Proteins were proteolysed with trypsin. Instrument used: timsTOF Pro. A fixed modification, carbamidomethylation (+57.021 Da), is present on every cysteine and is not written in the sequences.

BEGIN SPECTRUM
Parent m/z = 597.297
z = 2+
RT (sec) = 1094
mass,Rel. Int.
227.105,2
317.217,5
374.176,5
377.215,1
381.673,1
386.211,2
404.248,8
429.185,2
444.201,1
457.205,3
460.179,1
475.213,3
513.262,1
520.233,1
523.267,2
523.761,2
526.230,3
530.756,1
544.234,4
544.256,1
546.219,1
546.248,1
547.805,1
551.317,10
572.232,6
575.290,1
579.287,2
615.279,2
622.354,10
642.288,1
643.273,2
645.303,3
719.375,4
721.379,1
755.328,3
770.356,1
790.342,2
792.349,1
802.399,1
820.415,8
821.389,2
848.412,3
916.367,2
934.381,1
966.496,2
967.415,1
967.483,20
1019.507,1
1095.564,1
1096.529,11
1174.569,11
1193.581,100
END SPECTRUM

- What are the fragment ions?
  317.217 y3, 404.248 y4, 551.317 y5, 622.354 y6, 719.375 y7, 820.415 y8, 967.483 y9, 1096.529 y10, 227.105 b2, 374.176 b3, 475.213 b4, 572.232 b5, 643.273 b6, 790.342 b7, 934.381 b9, 802.399 y8-H2O, 457.205 b4-H2O, 916.367 b9-H2O, 615.279 a6, 1193.581 prec

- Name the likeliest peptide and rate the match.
  PEFTN[Ammonia-loss]AFSGLK
Confidence in the match: strong, 90%